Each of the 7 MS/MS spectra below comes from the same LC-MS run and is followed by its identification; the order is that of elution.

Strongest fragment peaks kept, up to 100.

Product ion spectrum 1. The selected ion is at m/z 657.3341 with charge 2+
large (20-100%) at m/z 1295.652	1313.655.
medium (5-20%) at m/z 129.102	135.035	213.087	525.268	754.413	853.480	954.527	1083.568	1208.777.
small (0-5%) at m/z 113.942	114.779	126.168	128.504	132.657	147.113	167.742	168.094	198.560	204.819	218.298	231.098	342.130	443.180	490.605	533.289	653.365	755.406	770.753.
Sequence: ETETVTKSYQK
Assignment confidence: 99%
Could also be: none
Monoisotopic mass: 1312.6511 Da
Intensity explained: 60%
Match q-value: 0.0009
Peak annotations: y1 +K = 147.113; y4 +SYQ = 525.268; y5 +K = 653.365; y6 +T = 754.413; y7 +V = 853.480; y8 +T = 954.527; y9 +E = 1083.568; b2 +ET = 231.098; y1-18 = 129.102; b2-18 = 213.087; b3-18 = 342.130; b4-18 = 443.180; prec = 1313.655

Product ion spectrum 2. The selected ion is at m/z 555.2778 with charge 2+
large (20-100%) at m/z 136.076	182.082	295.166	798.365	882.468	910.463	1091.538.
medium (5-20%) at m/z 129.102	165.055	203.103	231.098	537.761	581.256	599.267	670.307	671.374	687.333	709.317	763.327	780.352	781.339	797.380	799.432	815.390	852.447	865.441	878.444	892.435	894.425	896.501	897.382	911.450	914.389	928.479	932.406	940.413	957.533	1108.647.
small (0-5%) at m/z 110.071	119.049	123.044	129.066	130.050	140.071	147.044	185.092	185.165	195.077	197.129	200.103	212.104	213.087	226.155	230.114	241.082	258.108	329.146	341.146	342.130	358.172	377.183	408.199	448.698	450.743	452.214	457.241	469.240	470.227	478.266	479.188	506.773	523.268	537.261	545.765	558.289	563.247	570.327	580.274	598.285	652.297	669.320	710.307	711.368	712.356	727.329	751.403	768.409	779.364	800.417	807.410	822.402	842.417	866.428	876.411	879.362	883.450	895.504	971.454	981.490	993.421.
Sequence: QETKEAQLY
Assignment confidence: 99%
Could also be: none
Monoisotopic mass: 1108.5401 Da
Intensity explained: 37%
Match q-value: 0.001
Peak annotations: y1 +Y = 182.082; y2 +L = 295.166; y6 = 751.403; y7 +T = 852.447; y8 +E = 981.490; b2 +QE = 258.108; b6 = 687.333; b7 +Q = 815.390; b7^2+ = 408.199; b8 +L = 928.479; b2-17 = 241.082; b3-18 = 341.146; b3-17 = 342.130; b4-18 = 469.240; b4-17 = 470.227; b5-18 = 598.285; b5-17 = 599.267; b6-18 = 669.320; b6-17 = 670.307; b7-18 = 797.380; b7-17 = 798.365; b8-18 = 910.463; b8-17 = 911.450; a2 = 230.114; int EAQ = 329.146; int KEAQ = 457.241; imm(Y) = 136.076

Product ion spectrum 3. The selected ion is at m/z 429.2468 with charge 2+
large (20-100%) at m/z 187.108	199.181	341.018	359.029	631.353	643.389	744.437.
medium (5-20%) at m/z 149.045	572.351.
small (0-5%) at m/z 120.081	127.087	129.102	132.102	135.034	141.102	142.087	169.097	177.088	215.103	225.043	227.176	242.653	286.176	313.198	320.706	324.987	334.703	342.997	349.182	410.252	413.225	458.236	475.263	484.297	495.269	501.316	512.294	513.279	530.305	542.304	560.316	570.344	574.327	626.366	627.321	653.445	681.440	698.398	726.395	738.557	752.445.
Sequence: DVAARNVL
Assignment confidence: 99%
Could also be: none
Monoisotopic mass: 856.4767 Da
Intensity explained: 34%
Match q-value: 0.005
Peak annotations: y1 +L = 132.102; y4 +RNV = 501.316; y5 +A = 572.351; y6 +A = 643.389; b2 +DV = 215.103; b5 +AAR = 513.279; b6 +N = 627.321; b7 +V = 726.395; y6-17 = 626.366; b5-18 = 495.269; a2 = 187.108; a7 = 698.398; int AARN = 413.225

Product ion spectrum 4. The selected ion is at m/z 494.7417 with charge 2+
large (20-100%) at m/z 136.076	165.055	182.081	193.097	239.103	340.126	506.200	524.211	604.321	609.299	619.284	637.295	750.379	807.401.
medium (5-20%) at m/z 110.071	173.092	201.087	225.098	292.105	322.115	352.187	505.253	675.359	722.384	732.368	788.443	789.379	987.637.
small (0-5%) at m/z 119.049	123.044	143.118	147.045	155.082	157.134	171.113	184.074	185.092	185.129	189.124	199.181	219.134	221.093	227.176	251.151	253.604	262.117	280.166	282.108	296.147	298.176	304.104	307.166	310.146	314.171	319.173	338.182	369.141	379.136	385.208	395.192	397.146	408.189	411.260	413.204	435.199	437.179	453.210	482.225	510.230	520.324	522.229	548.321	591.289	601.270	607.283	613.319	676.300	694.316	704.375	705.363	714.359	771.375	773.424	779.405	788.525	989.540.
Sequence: HSDPSILGY
Assignment confidence: 99%
Could also be: none
Monoisotopic mass: 987.4662 Da
Intensity explained: 70%
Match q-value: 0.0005
Peak annotations: y1 +Y = 182.081; y2 +G = 239.103; y3 +L = 352.187; b2 +HS = 225.098; b3 +D = 340.126; b4 +P = 437.179; b5 +S = 524.211; b6 +I = 637.295; b7 +L = 750.379; b8 +G = 807.401; y2-18 = 221.093; b3-18 = 322.115; b5-18 = 506.200; b5-18^2+ = 253.604; b6-18 = 619.284; b6-18^2+ = 310.146; b7-18 = 732.368; a6 = 609.299; a7 = 722.384; a8 = 779.405; int LG-28 = 143.118; int LG = 171.113; int PS = 185.092; int IL-28 = 199.181; int IL = 227.176; int PSI-18 = 280.166; int PSI = 298.176; int PSIL = 411.260; int DPSI = 413.204; imm(H) = 110.071; imm(Y) = 136.076
Likely co-fragmented peptide: AELAVGSRW (2+), giving b2 = 201.087; b3 = 314.171; b4 = 385.208; y4 = 505.253; y5 = 604.321; y6 = 675.359; y7 = 788.443

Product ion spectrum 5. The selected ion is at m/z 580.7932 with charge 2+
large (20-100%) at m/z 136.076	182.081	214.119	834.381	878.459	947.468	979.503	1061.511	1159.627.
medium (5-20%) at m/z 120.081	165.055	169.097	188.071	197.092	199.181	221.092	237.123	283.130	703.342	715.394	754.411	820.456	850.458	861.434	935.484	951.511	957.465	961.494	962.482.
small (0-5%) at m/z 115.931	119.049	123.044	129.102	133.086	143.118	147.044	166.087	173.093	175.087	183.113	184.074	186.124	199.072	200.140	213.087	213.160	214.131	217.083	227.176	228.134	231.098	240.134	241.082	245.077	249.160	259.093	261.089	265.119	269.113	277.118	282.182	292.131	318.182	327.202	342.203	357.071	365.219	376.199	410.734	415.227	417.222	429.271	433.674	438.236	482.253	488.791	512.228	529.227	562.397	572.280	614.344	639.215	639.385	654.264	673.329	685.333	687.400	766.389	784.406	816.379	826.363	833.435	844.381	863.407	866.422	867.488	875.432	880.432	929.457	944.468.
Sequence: VNIMRTYTY
Assignment confidence: 99%
Could also be: none
Monoisotopic mass: 1159.5696 Da
Intensity explained: 67%
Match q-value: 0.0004
Peak annotations: y1 +Y = 182.081; y2 +T = 283.130; y5 +RTY = 703.342; y6 +M = 834.381; y7 +I = 947.468; y8 +N = 1061.511; b2 +VN = 214.119; b3 +I = 327.202; b5 +MR = 614.344; b6 +T = 715.394; b7 +Y = 878.459; b8 +T = 979.503; y2-18 = 265.119; y4-18 = 529.227; y5-18 = 685.333; y6-18 = 816.379; y7-18 = 929.457; b2-17 = 197.092; b7-17 = 861.434; b8-18 = 961.494; b8-17 = 962.482; a2 = 186.124; a6 = 687.400; a7 = 850.458; a8 = 951.511; prec-17^2+ = 572.280; int NI-28 = 200.140; int NI = 228.134; imm(Y) = 136.076

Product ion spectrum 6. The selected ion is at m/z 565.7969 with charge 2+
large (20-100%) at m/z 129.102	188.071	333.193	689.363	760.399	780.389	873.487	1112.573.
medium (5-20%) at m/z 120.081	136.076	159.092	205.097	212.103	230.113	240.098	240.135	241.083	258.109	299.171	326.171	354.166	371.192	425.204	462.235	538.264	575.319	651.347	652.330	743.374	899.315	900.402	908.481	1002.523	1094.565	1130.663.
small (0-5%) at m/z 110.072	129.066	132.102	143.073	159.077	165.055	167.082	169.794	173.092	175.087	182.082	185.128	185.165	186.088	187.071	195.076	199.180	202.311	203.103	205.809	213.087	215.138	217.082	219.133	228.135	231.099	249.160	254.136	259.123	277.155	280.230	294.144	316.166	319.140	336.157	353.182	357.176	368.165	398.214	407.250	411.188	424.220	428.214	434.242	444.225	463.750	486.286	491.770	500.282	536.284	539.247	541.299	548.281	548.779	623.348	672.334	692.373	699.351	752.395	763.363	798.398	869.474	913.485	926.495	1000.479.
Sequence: QELANLEKW
Assignment confidence: 99%
Could also be: none
Monoisotopic mass: 1129.5768 Da
Intensity explained: 50%
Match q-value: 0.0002
Peak annotations: y1 +W = 205.097; y2 +K = 333.193; y3 +E = 462.235; y4 +L = 575.319; y5 +N = 689.363; y6 +A = 760.399; y7 +L = 873.487; y8 +E = 1002.523; b2 +QE = 258.109; b3 +L = 371.192; b7 = 798.398; b8 +K = 926.495; b8^2+ = 463.750; y2-17 = 316.166; y3-18 = 444.225; y5-17 = 672.334; y6-17 = 743.374; b2-18 = 240.098; b2-17 = 241.083; b3-18 = 353.182; b3-17 = 354.166; b4-18 = 424.220; b4-17 = 425.204; b5-18 = 538.264; b5-17 = 539.247; b6-18 = 651.347; b6-17 = 652.330; b7-18 = 780.389; b8-18 = 908.481; a2 = 230.113; int LA = 185.128; int AN = 186.088; int NL = 228.135; int LAN = 299.171; int NLE = 357.176; int ELAN = 428.214; imm(W) = 159.092

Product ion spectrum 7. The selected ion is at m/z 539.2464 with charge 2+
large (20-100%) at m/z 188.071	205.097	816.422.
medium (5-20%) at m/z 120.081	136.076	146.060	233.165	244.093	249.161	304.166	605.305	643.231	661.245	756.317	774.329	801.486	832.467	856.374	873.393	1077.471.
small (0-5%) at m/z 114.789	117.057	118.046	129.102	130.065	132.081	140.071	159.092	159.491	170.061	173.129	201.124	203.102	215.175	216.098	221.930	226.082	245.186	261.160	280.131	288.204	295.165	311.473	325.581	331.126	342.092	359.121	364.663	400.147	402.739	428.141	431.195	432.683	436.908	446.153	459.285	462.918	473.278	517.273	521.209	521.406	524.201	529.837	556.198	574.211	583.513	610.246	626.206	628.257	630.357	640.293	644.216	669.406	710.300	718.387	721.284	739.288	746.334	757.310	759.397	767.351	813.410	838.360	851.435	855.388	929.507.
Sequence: NEDSQSIVW
Assignment confidence: 99%
Could also be: none
Monoisotopic mass: 1076.4775 Da
Intensity explained: 27%
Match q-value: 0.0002
Peak annotations: y1 +W = 205.097; y2 +V = 304.166; b2 +NE = 244.093; b3 +D = 359.121; b4 +S = 446.153; b5 +Q = 574.211; b6 +S = 661.245; b7 +I = 774.329; b8 +V = 873.393; b2-18 = 226.082; b3-17 = 342.092; b4-18 = 428.141; b5-18 = 556.198; b6-18 = 643.231; b6-17 = 644.216; b7-18 = 756.317; b8-18 = 855.388; b8-17 = 856.374; a2 = 216.098; a3 = 331.126; a7 = 746.334; imm(W) = 159.092

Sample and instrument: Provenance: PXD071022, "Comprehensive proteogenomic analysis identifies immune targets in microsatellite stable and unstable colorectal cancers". The specimen is from Homo sapiens. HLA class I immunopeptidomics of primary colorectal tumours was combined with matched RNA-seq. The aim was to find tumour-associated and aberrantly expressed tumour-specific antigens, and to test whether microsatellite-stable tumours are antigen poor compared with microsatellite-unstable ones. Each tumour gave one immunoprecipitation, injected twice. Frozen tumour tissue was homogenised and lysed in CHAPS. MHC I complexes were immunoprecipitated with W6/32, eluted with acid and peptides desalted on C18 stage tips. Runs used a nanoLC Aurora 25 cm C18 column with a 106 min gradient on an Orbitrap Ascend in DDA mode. Sample details: material: primary tumor tissue (colon); clinical group: colorectal signet ring cell carcinoma; extract: HLA class I peptides (W6/32 immunoprecipitation). No digest: the peptides were measured without adding a protease. The instrument was Orbitrap Ascend.